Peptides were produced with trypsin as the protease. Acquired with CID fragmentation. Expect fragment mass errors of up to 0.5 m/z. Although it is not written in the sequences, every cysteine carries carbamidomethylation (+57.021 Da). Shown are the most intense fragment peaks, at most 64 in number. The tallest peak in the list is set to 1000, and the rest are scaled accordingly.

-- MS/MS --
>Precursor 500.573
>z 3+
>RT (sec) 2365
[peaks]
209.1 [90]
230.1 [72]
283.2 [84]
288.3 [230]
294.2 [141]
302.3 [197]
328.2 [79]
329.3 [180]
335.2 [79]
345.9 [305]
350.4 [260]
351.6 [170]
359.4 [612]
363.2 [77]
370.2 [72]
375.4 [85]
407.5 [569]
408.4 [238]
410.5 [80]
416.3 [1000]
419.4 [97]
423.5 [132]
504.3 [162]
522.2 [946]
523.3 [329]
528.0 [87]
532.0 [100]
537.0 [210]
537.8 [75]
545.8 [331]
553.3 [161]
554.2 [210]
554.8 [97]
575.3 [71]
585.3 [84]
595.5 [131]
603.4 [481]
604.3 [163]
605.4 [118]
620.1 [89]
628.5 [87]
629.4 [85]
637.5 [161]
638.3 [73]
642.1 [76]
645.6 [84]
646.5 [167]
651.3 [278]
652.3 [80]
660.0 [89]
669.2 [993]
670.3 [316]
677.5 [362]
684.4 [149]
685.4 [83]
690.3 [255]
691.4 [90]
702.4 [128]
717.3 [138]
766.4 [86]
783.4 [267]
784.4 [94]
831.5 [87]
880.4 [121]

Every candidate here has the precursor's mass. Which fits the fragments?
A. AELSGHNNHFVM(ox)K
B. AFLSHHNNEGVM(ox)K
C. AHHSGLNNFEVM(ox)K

C, sequence AHHSGLNNFEVM(ox)K. Count the b and y ions that match: 6 for A, 5 for B and 16 for C.

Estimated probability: 99%
Identified fragments:
209.1 b2
294.2 y2
302.3 b6++
328.2 b3-H2O
335.2 y5++
345.9 b3
359.4 b7++
416.3 b8++
504.3 y4-H2O
522.2 y4
523.3 y4 M+1
554.2 b10++
603.4 b6
604.3 b6 M+1
646.5 y11++
651.3 y5-H2O
669.2 y5
670.3 y5 M+1
677.5 b12++
717.3 b7
783.4 y6
784.4 y6 M+1
831.5 b8